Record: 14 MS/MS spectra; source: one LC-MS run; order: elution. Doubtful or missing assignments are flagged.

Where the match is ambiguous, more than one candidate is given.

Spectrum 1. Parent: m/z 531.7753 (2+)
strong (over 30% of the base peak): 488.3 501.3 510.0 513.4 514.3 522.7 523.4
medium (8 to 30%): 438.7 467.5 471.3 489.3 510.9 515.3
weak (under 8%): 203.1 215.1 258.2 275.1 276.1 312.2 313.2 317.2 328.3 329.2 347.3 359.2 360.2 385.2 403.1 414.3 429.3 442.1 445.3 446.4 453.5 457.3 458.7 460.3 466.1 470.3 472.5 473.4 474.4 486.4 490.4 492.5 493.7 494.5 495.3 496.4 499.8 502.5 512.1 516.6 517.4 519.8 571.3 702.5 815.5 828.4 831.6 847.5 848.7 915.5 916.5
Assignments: no assignments
Ranked matches: no peptide assigned
Measured neutral mass: 1061.536 Da

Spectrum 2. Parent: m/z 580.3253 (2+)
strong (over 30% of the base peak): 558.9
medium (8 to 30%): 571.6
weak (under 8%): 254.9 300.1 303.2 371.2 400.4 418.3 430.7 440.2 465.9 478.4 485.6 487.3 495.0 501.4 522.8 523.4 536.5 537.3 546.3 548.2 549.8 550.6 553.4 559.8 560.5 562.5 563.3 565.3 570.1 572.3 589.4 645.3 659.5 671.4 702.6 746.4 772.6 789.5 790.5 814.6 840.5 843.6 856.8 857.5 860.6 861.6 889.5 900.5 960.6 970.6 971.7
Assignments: 303.2 (y(2) +RK); 702.6 (y(5) +IK[+43.0058]D); 789.5 (y(6) +S); 860.6 (y(7) +A); 300.1 (b(3) +DAL); 857.5 (b(8)); 553.4 (b(6)-H2O); 790.5 (y(6)+i); 861.6 (y(7)+i)
Ranked matches:
1) DALASIK[+43.0058]DRK	0.90
Error: +0.3 ppm | Bonds covered: 4 of 9 | Measured neutral mass: 1158.636 Da

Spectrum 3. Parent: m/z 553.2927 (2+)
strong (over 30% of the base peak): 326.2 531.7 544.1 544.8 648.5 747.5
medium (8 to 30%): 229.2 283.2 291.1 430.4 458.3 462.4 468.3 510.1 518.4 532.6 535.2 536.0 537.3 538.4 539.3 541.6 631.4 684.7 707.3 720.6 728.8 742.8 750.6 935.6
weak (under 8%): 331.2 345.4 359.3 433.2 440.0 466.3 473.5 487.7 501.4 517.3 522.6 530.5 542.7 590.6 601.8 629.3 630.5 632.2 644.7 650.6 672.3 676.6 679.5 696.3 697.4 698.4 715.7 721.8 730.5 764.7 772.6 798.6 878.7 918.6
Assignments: 291.1 (y(3) +SGK); 462.4 (y(4) +K[+43.0058]); 648.5 (y(5) +W); 747.5 (y(6) +V); 935.6 (y(8) +GM); 468.3 (y(8)^2); 359.3 (b(4)); 458.3 (b(5) +V); 631.4 (y(5)-NH3); 730.5 (y(6)-NH3); 918.6 (y(8)-NH3); 331.2 (a(4)); 430.4 (a(5)); 544.1 (p-H2O^2)
Ranked matches:
1) GIGMVWK[+43.0058]SGK	0.85
2) another sequence or form	0.15
Error: -3.8 ppm | Bonds covered: 5 of 9 | Measured neutral mass: 1104.571 Da

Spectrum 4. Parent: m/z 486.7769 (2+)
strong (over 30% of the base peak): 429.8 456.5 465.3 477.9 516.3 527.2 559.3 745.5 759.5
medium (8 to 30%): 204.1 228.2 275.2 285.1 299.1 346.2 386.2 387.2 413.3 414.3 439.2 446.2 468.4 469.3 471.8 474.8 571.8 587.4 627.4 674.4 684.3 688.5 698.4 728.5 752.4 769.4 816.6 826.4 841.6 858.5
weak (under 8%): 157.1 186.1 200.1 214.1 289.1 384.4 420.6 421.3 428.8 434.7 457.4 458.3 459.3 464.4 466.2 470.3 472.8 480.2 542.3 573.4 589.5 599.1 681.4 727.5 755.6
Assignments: 289.1 (y(3) +AAK); 346.2 (y(4) +G); 459.3 (y(5) +I); 516.3 (y(6) +G); 587.4 (y(7) +A); 674.4 (y(8) +S); 745.5 (y(9) +A); 816.6 (y(10) +A); 157.1 (b(1) +[+43.0058]-L); 228.2 (b(2) +A); 299.1 (b(3) +A); 386.2 (b(4) +S); 627.4 (b(7) +AGI); 684.3 (b(8) +G); 755.6 (b(9) +A); 826.4 (b(10) +A); 439.2 (b(5)-H2O); 477.9 (p-H2O^2)
Ranked matches:
1) [+43.0058]-LAASAGIGAAK	0.85
2) another sequence or form	0.15
Error: -0.8 ppm | Bonds covered: 10 of 10 | Measured neutral mass: 971.539 Da

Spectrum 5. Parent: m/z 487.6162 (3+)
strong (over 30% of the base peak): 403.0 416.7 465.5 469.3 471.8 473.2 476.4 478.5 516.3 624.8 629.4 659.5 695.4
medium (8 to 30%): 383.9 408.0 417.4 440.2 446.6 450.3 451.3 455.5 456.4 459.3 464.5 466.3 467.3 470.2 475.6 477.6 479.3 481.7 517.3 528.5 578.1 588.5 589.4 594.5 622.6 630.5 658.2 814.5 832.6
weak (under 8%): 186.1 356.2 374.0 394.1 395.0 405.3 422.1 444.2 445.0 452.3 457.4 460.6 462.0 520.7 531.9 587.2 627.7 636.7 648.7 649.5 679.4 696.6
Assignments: 403.0 (y(4)); 516.3 (y(5) +I); 629.4 (y(6) +I); 695.4 (b(6)); 832.6 (b(7) +H); 416.7 (b(7)^2); 473.2 (b(8)^2 +I); 658.2 (b(12)^2); 814.5 (b(7)-H2O); 383.9 (y(7)^2 or y(11)^3); 622.6 (b(11)^2 or y(12)-H2O^2); 517.3 (y(5)+i); 630.5 (y(6)+i); 696.6 (b(6)+i)
Ranked matches:
1) [+43.0058]-RLGLPDHIIGQAK	0.65
2) another sequence or form	0.35
Measured neutral mass: 1459.827 Da

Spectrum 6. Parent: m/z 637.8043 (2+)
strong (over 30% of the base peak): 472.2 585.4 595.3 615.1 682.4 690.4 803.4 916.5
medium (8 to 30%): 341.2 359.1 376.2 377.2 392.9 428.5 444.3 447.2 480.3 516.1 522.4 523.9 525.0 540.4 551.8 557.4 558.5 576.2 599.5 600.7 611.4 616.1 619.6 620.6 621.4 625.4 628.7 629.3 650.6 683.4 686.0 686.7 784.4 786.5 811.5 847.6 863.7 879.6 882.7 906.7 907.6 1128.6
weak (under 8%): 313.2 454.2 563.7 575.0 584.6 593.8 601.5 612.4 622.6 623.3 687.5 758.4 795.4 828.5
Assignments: 447.2 (y(4)); 576.2 (y(5) +E); 690.4 (y(6) +N); 803.4 (y(7) +L); 916.5 (y(8) +I); 551.8 (y(9)^2 +W); 359.1 (b(3) +N[+0.9840]GW); 472.2 (b(4) +I); 585.4 (b(5) +L); 828.5 (b(7) +NE); 1128.6 (b(10) +NGE); 341.2 (b(3)-H2O); 454.2 (b(4)-H2O); 444.3 (a(4)); 628.7 (p-H2O^2)
Ranked matches:
1) N[+0.9840]GWILNENGEK	0.98
Error: +0.1 ppm | Bonds covered: 7 of 10 | Measured neutral mass: 1273.594 Da

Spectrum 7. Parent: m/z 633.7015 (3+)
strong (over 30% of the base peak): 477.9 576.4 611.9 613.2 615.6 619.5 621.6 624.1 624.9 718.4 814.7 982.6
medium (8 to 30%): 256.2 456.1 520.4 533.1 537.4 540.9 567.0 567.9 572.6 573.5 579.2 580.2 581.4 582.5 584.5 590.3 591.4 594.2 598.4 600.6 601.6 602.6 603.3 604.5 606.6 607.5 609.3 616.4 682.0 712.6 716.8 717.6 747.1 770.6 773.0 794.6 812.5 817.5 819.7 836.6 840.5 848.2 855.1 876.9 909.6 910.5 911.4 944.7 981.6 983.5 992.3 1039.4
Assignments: 603.3 (y(5)); 718.4 (y(6) +D); 817.5 (y(7) +V); 712.6 (b(8)); 840.5 (b(10) +GA); 812.5 (b(17)^2); 581.4 (b(7)-H2O); 876.9 (b(18)^2 or y(18)-H2O^2)
Ranked matches:
1) KLAASAGIGAAK[+43.0058]VDTILEK	0.40
2) another sequence or form	0.60
Measured neutral mass: 1898.083 Da

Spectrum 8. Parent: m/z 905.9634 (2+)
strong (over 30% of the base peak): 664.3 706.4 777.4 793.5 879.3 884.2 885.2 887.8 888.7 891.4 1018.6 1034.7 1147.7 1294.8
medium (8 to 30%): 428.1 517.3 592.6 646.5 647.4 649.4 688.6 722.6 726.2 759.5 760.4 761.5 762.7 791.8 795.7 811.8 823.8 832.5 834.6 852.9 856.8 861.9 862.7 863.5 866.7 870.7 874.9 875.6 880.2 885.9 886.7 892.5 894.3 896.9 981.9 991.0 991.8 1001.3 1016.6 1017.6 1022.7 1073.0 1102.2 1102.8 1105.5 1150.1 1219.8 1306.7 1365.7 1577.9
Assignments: no assignments
Ranked matches: no reliable match
Measured neutral mass: 1809.912 Da

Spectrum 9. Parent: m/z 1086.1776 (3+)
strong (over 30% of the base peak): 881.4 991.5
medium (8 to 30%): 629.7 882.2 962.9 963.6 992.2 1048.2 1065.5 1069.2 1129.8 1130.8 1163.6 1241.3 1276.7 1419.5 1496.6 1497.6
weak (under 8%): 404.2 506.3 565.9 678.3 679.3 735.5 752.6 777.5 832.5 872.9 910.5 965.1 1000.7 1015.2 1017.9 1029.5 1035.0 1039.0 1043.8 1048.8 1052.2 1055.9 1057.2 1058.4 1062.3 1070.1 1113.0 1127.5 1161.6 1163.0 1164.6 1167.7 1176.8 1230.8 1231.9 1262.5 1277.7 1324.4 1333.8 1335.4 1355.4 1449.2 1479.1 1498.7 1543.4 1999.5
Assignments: 404.2 (y(4)); 1129.8 (y(12)); 629.7 (y(13)^2 +K); 679.3 (y(14)^2 +V); 752.6 (y(15)^2 +F); 832.5 (y(16)^2 +C[+57.0215]); 881.4 (y(17)^2 +P); 962.9 (y(18)^2 +Y); 1419.5 (y(26)^2); 678.3 (b(5)); 777.5 (b(6) +V); 1163.6 (b(9) +EQE); 1276.7 (b(10) +L); 1333.8 (b(11) +G); 1496.6 (b(12) +Y); 1000.7 (b(16)^2); 1262.5 (b(21)^2); 991.5 (y(19)^2 or b(16)-H2O^2); 1164.6 (b(9)+i); 1277.7 (b(10)+i); 1497.6 (b(12)+i)
Ranked matches:
1) [+43.0058]-ESC[+57.0215]EEVEQELGYPC[+57.0215]FVKPANLGSSVGISK	0.90
Error: +1.4 ppm | Bonds covered: 14 of 28 | Measured neutral mass: 3255.511 Da

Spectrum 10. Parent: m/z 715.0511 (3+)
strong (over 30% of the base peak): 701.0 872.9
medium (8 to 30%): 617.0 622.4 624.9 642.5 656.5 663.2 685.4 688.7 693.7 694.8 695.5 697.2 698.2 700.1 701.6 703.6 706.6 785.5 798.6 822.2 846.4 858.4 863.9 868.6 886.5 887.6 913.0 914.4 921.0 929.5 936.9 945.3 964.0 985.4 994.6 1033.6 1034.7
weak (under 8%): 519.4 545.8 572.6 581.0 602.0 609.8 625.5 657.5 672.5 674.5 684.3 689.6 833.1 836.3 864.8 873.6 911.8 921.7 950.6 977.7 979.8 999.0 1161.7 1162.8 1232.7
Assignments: 519.4 (y(5)); 656.5 (y(6) +H); 785.5 (y(7) +E); 886.5 (y(8) +T); 1033.6 (y(9) +F); 1161.7 (y(10) +Q); 1232.7 (y(11) +A); 617.0 (y(11)^2); 872.9 (y(16)^2); 685.4 (b(6)); 798.6 (b(7) +I); 887.6 (y(8)+i); 1034.7 (y(9)+i)
Ranked matches:
1) [+43.0058]-LDKGEVIIAQFTEHTSAIK	0.75
2) another sequence or form	0.25
Measured neutral mass: 2142.131 Da

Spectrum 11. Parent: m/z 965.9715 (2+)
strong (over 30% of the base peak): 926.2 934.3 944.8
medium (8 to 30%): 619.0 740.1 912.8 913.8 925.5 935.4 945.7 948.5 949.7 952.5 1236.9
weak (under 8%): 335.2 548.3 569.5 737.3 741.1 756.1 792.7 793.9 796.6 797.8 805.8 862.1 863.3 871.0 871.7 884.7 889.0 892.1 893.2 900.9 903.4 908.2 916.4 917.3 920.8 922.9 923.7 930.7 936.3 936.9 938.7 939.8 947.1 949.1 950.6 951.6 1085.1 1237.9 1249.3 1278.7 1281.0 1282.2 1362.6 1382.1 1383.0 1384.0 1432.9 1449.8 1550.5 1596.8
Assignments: 335.2 (y(3) +STK); 569.5 (y(5) +SF); 1236.9 (y(11)); 619.0 (y(11)^2); 740.1 (y(13)^2 +IE); 871.0 (y(15)^2 +FD); 948.5 (b(7)); 1362.6 (b(11)); 1449.8 (b(12) +S); 1596.8 (b(13) +F); 548.3 (b(4)-H2O); 1237.9 (y(11)+i)
Ranked matches:
1) [+43.0058]-M[+15.9949]FDIEPRVAMLSFSTK	0.40
2) another sequence or form	0.60
Measured neutral mass: 1929.928 Da

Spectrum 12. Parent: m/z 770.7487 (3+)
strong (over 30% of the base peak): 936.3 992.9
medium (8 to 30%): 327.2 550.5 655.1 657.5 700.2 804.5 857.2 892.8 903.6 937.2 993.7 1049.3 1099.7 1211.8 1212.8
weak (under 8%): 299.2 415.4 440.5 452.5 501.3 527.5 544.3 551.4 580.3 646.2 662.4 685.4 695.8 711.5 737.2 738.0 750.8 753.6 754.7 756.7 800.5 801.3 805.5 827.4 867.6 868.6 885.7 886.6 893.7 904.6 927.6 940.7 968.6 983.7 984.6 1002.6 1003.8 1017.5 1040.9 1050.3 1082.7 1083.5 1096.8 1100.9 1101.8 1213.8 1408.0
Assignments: 415.4 (y(3) +HMK); 544.3 (y(4) +E); 657.5 (y(5) +L); 804.5 (y(6) +F); 903.6 (y(7) +V); 452.5 (y(7)^2); 1002.6 (y(8) +V); 1099.7 (y(9) +P); 550.5 (y(9)^2); 800.5 (y(13)^2); 857.2 (y(14)^2 +I); 892.8 (y(15)^2 +A); 936.3 (y(16)^2 +S); 992.9 (y(17)^2 +I); 1049.3 (y(18)^2 +L); 700.2 (y(18)^3); 327.2 (b(3) +[+43.0058]-GLL); 440.5 (b(4) +I); 527.5 (b(5) +S); 711.5 (b(7) +AI); 867.6 (b(8) +R); 1211.8 (b(11) +DND); 655.1 (b(12)^2 +P); 1408.0 (b(13) +V); 885.7 (y(7)-H2O); 805.5 (y(6)+i); 868.6 (b(8)+i); 904.6 (y(7)+i); 1003.8 (y(8)+i); 1212.8 (b(11)+i)
Ranked matches:
1) [+43.0058]-GLLISAIRDNDPVVFLEHMK	0.90
Error: +1.8 ppm | Bonds covered: 14 of 19 | Measured neutral mass: 2309.224 Da

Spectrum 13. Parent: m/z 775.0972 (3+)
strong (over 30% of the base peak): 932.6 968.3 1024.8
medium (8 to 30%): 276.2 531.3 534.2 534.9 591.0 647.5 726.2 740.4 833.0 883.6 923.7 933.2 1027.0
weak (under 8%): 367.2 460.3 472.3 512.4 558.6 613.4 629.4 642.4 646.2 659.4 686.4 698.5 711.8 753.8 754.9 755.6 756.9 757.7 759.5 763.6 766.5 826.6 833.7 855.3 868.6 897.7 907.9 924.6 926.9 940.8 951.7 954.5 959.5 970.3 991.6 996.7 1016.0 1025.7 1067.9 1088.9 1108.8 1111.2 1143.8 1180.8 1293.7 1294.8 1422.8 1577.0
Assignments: 276.2 (y(2) +KE); 460.3 (y(4) +AL); 531.3 (y(5) +A); 659.4 (y(6) +Q); 1143.8 (y(10)); 970.3 (y(18)^2); 1027.0 (y(19)^2 +L); 472.3 (b(4)); 698.5 (b(6) +PE); 826.6 (b(8) +GA); 954.5 (b(9) +Q); 534.2 (b(10)^2 +L); 1180.8 (b(11) +L); 591.0 (b(11)^2); 1293.7 (b(12) +L); 647.5 (b(12)^2); 1422.8 (b(13) +E); 833.0 (b(15)^2 +EI); 932.6 (b(17)^2 +QA); 968.3 (b(18)^2 +A); 1024.8 (b(19)^2 +L); 1088.9 (b(20)^2 +K); 642.4 (y(6)-NH3); 883.6 (y(8)-H2O); 740.4 (y(13)-H2O^2); 367.2 (b(3)-H2O); 923.7 (b(17)-H2O^2); 1294.8 (b(12)+i)
Ranked matches:
1) [+57.0215]-ITLSPEGAQLLLEEIQAALKE	0.70
2) another sequence or form	0.30
Measured neutral mass: 2322.270 Da

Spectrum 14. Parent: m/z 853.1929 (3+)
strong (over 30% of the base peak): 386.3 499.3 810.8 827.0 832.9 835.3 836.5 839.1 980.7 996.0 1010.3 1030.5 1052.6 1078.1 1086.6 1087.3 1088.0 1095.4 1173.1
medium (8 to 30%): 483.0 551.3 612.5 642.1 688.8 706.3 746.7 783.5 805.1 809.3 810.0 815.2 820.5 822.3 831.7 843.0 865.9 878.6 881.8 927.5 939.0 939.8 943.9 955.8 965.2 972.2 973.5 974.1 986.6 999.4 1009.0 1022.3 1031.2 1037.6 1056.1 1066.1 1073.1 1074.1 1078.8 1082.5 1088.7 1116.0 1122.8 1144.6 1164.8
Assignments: 386.3 (y(4)); 499.3 (y(5) +I); 612.5 (y(6) +L); 783.5 (y(7) +K[+43.0058]); 706.3 (y(13)^2); 1095.4 (y(21)^2); 1144.6 (y(22)^2 +V); 688.8 (b(14)^2); 746.7 (b(15)^2 +D); 831.7 (b(17)^2 +GI); 973.5 (b(19)^2 +LK[+43.0058]); 1030.5 (b(20)^2 +L); 1086.6 (b(21)^2 +I); 878.6 (y(8)-H2O)
Ranked matches:
1) LGVVPILRAGLGMVDGILK[+43.0058]LIPAAK	0.40
2) another sequence or form	0.60
Measured neutral mass: 2556.557 Da

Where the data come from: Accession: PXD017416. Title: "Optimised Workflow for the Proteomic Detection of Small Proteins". Taxonomy: Bacillus subtilis subsp. subtilis str. 168. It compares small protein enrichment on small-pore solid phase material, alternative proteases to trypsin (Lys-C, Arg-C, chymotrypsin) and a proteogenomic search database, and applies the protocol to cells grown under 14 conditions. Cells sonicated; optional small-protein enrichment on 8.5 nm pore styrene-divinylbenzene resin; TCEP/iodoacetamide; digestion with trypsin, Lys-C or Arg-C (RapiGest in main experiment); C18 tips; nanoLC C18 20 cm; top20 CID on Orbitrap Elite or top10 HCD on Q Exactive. Cleaved with trypsin. For these spectra the fragmentation method was CID. Fragment masses are of low resolution, good to about 0.5 m/z.